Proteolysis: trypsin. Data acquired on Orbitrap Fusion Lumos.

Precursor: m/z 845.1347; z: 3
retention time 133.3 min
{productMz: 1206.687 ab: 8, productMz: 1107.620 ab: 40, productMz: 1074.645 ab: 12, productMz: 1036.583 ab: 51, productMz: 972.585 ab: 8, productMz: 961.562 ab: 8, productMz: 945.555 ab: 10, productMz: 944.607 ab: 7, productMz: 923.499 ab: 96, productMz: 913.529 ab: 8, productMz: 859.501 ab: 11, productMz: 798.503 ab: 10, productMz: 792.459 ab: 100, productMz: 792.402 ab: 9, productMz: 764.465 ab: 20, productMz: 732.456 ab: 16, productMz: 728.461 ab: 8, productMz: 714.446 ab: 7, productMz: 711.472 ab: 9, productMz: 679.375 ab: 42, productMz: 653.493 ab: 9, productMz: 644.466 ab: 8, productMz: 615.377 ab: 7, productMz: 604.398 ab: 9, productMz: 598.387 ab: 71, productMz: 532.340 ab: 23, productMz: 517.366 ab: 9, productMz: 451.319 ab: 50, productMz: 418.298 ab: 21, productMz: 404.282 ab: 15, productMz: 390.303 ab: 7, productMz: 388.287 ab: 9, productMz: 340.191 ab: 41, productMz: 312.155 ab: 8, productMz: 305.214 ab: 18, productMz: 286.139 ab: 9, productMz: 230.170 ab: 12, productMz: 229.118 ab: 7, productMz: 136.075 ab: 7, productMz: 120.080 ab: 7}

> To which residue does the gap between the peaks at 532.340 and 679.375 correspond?
Subtraction gives 147.035, which matches the residue mass of methionine (M) with oxidation (147.035).

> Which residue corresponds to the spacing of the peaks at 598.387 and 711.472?
Difference 113.085, in line with leucine or isoleucine (L/I) (residue mass 113.084).

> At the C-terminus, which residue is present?
That is lysine (K).

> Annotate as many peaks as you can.
451.319 = y1, 598.387 = y2, 711.472 = y3, 798.503 = y4, 913.529 = y5, 404.282 = b1, 532.340 = b2, 679.375 = b3, 792.459 = b4, 923.499 = b5, 1036.583 = b6, 1107.620 = b7, 1206.687 = b8, 615.377 = b3-64, 728.461 = b4-64, 859.501 = b5-64, 972.585 = b6-64, 764.465 = a4, 229.118 = internal-EV, 286.139 = internal-VGE, 120.080 = imm F, 305.214 = intact tag

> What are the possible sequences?
- [TMTpro]-VQM[Oxidation]IMLAVGEVEDSIFK[TMTpro] [secure]

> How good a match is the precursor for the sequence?
From the calculated m/z, 845.1349, an error of -0.2 ppm follows.

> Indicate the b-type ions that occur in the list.
b1, b2, b3, b4, b5, b6, b7 and b8.

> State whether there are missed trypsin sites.
No missed cleavages.